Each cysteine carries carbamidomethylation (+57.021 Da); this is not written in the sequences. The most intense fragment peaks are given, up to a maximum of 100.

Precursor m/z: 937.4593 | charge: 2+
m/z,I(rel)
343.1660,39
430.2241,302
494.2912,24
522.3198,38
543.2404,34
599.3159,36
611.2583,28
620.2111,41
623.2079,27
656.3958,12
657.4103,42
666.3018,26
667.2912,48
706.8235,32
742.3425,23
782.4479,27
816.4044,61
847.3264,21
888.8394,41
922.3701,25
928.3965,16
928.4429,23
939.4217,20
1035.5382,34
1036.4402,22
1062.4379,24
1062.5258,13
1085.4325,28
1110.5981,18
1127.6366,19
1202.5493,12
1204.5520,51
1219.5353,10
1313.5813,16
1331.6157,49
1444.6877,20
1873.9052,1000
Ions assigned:
p	1873.9052
y4	430.2241
y15^2+	816.4044
b12	1331.6157
b5	620.2111
b12^2+	666.3018
b9	1062.4379
p-H2O^2+	928.4429
b13	1444.6877
b12-H2O	1313.5813
y6	656.3958
Best candidate: IECGCKDAQGVLIPADK
Conf.: high, 90%
Mass error: -1.8 ppm
Explained intensity: 68%
Backbone bonds with an ion: 6 of 16
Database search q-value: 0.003
Neutral mass: 1872.904 Da
Order not shown by the fragments: I1-E2, C3-C5, K6-Q9, G10-V11, P14-K17

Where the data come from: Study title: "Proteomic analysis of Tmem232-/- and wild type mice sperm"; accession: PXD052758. The specimen is from Mus musculus. Sample conditions: material: sperm from caudal epididymis; time: 8 weeks old; multiplexed genotypes: Tmem232 knockout and wild type. The proteins underwent trypsin digestion. Instrument used: timsTOF Pro. Charge deconvolution was applied to those fragments whose charge was readable.